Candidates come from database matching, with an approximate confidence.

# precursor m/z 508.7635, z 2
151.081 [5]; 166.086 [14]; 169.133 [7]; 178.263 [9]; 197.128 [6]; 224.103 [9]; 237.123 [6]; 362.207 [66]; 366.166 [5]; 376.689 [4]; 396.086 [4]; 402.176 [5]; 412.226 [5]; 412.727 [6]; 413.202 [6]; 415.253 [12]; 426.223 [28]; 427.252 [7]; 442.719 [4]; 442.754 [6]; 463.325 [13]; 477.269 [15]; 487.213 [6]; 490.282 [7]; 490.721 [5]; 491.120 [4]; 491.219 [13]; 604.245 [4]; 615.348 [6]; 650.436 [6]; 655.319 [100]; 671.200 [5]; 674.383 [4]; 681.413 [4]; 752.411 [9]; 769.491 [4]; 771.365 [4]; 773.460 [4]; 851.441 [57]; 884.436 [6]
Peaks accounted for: y1 (166.086) | int(VP-CO) (169.133) | int(VP) (197.128) | a2 (237.123) | y3 (362.207) | b7 2+ (376.689) | b3 (402.176) | b8 2+ (426.223) | y6 (615.348) | b6 (655.319) | y7 (752.411) | b8 (851.441)
ID: TYHPGVPVF (0.99)
Modifications: none
Matched intensity: 63%
Bonds covered: 5 of 8
Source protein: Cysteine and histidine-rich domain-containing protein 1 (CHORDC1, Q9UHD1)
Location: 25-33
Protein's organism: Homo sapiens
Measured neutral mass: 1015.512 Da
Order taken from the database: T1-Y2, P4-V6

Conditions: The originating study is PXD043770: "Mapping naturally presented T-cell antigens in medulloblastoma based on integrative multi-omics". Taxon: Homo sapiens. The sample: material: brain tumor tissue; clinical group: medulloblastoma; extract: HLA class I immunoprecipitation (W6/32). The spectra come from peptides that were not subjected to protease digestion. Run on Orbitrap Fusion Lumos, fragmented with CID.